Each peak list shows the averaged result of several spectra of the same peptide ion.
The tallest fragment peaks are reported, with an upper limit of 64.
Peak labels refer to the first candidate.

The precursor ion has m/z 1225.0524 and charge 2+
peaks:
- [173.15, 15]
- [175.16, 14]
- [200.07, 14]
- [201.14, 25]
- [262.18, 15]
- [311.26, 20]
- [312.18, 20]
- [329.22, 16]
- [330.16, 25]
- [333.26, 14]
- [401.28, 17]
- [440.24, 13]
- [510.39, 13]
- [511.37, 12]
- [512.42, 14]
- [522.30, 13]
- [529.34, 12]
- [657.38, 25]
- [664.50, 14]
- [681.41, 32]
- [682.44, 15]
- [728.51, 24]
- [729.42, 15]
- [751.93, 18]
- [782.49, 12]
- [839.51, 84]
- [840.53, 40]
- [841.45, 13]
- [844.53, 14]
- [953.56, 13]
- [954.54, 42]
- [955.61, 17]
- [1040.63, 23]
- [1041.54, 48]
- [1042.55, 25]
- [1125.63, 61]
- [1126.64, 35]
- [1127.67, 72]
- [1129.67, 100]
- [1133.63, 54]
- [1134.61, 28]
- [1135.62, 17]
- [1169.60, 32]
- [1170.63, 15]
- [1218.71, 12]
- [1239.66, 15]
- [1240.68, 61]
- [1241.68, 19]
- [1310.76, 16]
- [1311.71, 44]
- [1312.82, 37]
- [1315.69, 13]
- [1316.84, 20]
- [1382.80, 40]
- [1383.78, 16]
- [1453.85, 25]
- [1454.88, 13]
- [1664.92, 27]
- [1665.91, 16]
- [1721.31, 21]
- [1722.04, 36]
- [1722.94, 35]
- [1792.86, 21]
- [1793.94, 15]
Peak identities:
y1	175.16
y2	262.18
y3	333.26
y6	681.41
y7	782.49
y8	839.51
y9	954.54
y10	1041.54
y11	1169.60
y12	1240.68
y13	1311.71
y14	1382.80
y15	1453.85
y17	1664.92
y18	1722.04
y19	1792.86
b2	201.14
b3	330.16
b4	401.28
b5	529.34
b6	657.38
b7	728.51
y6-NH3	664.50
b3-H2O	312.18
b5-NH3	512.42
a2	173.15
y6 iso1	682.44
y8 iso1	840.53
y9 iso1	955.61
y10 iso1	1042.55
y11 iso1	1170.63
y12 iso1	1241.68
y13 iso1	1312.82
y14 iso1	1383.78
y15 iso1	1454.88
y17 iso1	1665.91
y18 iso1	1722.94
y19 iso1	1793.94
Best hit: AEEAQQAGPNAAAAQSN[Deamidated]GTGYQASR, 0.95
Modified residues: deamidation on N17
Formula: C98H153N33O41
Monoisotopic mass: 2448.0902 Da
Intensity explained: 60%

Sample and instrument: organism=Zea mays. The method of fragmentation was HCD. Fragment masses are of low resolution, good to about 0.5 m/z.